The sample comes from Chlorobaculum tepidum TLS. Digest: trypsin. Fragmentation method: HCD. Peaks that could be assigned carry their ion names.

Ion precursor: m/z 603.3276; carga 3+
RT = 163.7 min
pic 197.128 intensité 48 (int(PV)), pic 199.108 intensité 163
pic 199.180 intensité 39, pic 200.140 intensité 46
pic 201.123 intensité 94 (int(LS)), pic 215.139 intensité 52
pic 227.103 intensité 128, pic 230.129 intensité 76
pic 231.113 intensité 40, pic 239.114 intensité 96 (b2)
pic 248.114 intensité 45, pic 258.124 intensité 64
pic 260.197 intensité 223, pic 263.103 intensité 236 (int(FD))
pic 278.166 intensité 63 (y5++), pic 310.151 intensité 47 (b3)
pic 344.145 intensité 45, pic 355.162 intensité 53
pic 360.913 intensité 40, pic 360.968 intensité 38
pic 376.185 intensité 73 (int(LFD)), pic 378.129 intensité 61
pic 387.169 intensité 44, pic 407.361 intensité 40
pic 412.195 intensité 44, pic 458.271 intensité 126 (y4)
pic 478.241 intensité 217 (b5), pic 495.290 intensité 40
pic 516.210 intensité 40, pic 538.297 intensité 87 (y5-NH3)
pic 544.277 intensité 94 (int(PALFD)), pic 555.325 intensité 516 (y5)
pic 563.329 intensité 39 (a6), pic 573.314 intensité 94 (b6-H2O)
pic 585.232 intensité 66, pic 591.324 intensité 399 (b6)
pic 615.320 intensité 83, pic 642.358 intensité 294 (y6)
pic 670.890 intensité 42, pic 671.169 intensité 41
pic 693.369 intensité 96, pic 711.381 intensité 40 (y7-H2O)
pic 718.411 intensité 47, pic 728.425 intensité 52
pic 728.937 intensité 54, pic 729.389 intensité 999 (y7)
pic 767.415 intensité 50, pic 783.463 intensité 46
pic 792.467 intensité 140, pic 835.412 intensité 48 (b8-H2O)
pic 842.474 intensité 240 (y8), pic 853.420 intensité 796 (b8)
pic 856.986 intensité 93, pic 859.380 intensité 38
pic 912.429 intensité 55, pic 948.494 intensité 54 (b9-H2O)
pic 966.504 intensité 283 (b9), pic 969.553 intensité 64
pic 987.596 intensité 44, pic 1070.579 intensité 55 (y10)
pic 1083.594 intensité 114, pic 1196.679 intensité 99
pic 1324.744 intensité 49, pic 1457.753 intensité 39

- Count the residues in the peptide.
  17 residues long.

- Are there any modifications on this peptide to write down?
  Negative.

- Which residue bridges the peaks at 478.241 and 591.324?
  The residue mass of leucine or isoleucine (L/I) is 113.084, which matches the gap of 113.083.

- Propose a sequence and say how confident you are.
  HTAPALFDLLSSPPVSR
P(correct): 99%

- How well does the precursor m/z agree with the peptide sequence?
  The computed m/z is 603.3282; the error is therefore -1.0 ppm.

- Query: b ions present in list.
  b2, b3, b5, b6, b8 and b9.

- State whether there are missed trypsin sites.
  None present.